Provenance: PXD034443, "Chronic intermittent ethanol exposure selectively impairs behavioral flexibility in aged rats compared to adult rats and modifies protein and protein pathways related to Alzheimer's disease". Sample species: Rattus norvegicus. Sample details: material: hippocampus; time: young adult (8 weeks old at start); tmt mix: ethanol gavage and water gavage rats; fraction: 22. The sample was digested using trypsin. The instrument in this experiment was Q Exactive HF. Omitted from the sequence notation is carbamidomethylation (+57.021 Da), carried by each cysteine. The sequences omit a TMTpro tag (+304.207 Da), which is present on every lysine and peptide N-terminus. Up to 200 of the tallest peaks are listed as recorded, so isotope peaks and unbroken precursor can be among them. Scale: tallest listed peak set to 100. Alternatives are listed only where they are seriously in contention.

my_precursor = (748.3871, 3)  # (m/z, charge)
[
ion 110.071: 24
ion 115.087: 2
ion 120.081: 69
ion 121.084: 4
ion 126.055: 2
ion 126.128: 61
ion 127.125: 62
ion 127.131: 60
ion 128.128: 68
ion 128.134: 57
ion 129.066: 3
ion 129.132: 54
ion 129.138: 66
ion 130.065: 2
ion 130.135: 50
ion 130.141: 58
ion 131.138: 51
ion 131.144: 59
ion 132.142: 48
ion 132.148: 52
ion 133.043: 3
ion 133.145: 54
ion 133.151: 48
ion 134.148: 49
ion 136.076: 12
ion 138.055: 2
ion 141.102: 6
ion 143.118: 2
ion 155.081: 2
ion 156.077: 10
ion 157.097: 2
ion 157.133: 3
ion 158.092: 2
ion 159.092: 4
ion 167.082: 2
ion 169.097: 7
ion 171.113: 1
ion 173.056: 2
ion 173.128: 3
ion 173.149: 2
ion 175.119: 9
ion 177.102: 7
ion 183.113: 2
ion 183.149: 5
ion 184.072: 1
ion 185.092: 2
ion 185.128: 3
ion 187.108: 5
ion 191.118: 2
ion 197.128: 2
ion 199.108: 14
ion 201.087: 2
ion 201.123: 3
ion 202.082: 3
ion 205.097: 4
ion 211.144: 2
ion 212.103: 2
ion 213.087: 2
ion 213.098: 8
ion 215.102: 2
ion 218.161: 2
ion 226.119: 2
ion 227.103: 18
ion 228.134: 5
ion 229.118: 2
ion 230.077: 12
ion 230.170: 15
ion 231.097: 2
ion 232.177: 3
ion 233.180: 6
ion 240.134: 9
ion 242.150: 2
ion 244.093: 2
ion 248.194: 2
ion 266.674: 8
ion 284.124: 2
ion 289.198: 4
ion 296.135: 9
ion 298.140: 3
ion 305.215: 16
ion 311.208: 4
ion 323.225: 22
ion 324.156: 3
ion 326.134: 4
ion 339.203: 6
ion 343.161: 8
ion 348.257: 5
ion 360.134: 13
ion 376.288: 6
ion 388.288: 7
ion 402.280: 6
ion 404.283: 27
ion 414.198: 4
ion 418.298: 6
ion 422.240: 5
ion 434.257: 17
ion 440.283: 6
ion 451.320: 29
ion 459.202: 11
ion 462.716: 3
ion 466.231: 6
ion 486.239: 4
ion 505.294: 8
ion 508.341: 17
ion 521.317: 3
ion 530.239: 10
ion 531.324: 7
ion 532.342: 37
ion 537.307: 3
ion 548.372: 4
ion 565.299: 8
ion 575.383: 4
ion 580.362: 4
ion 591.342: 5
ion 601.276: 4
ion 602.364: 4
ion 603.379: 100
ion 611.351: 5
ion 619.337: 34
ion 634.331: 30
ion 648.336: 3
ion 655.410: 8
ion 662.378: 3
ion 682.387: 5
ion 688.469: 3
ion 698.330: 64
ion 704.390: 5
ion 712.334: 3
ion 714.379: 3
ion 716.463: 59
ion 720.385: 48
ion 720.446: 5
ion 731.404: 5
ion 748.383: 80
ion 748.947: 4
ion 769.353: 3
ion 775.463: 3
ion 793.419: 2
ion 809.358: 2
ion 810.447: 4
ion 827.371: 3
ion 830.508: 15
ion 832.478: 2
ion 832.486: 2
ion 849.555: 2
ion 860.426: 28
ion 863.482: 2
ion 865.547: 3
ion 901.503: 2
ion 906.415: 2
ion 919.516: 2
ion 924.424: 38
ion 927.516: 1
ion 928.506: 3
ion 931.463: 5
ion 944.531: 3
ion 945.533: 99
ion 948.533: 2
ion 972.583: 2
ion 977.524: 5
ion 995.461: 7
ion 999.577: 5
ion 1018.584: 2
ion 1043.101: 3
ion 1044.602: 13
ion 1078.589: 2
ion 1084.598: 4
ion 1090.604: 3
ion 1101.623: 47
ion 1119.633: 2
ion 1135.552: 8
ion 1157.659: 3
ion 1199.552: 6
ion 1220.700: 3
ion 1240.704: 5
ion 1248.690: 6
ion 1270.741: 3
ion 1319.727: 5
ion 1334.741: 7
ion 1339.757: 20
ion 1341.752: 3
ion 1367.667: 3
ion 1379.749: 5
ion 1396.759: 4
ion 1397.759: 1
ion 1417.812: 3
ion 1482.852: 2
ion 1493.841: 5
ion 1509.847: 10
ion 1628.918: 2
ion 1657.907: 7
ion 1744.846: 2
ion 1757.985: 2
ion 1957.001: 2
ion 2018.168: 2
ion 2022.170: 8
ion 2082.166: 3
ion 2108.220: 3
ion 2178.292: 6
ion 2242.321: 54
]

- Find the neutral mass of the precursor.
  Result 2242.139 Da; calc: (m/z − 1.00728) × 3.

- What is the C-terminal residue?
  Histidine, i.e. H.

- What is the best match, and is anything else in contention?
  1. VQALNDVGFAPEPAAVM(+15.99)GH	very strong, 99%

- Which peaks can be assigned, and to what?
  b3 = 603.38, b6 = 945.53, p+++ = 748.38, immonium F = 120.08, tag reporter = 128.13, tag reporter = 129.14, y7 = 698.33, tag reporter = 127.13, tag reporter = 126.13, tag reporter = 127.13, tag reporter = 131.14, b4 = 716.46, tag reporter = 130.14, tag reporter = 128.13, tag reporter = 129.13, tag reporter = 133.15, tag reporter = 132.15, tag reporter = 131.14, tag reporter = 130.14, tag reporter = 134.15, tag reporter = 132.14, tag reporter = 133.15, b8 = 1101.62, y9 = 924.42, b2 = 532.34, y7-CH4SO = 634.33, y9-CH4SO = 860.43, b1 = 404.28, immonium H = 110.07, int. PE = 227.10, whole tag = 305.22, b5 = 830.51, int. PE-CO = 199.11, b7 = 1044.60, y3 = 360.13, int. ND = 230.08, y4 = 459.20, y1 = 156.08, y5 = 530.24, int. PAA = 240.13, y3-CH4SO = 296.14, int. LND = 343.16, int. PEPAAV = 565.30, y12-CH4SO = 1135.55, y2 = 213.10, int. AP = 169.10, int. GF-CO = 177.10, y10 = 995.46, int. PEPAA = 466.23, int. PAAV = 339.20, y12 = 1199.55, int. AP-CO = 141.10, a1 = 376.29, b9 = 1248.69, y10-CH4SO = 931.46, int. LN = 228.13, int. DV-CO = 187.11, b10 = 1319.73, int. ALND = 414.20, y6 = 601.28, int. GF = 205.10, immonium F iso1 = 121.08, a3 = 575.38, int. PAAVM(+15.99) = 486.24, b8-NH3 = 1084.60, int. PEP = 324.16, a4 = 688.47, int. AL-CO = 157.13, a9 = 1220.70, int. ND-CO = 202.08, y9++ = 462.72, y8 = 827.37, int. AL = 185.13, int. APE = 298.14, b6-NH3 = 928.51, int. AV-CO = 143.12, y9-H2O = 906.42, y8-H2O = 809.36, int. DV = 215.10, int. VG = 157.10, int. AAV = 242.15, b6-H2O = 927.52, int. AV = 171.11

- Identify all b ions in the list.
  b1, b2, b3, b4, b5, b6, b7, b8, b9 and b10.

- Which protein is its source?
  Neuronal cell adhesion molecule (Nrcam, P97686), residues 821 to 839; it is shared, with other genes numbering 4.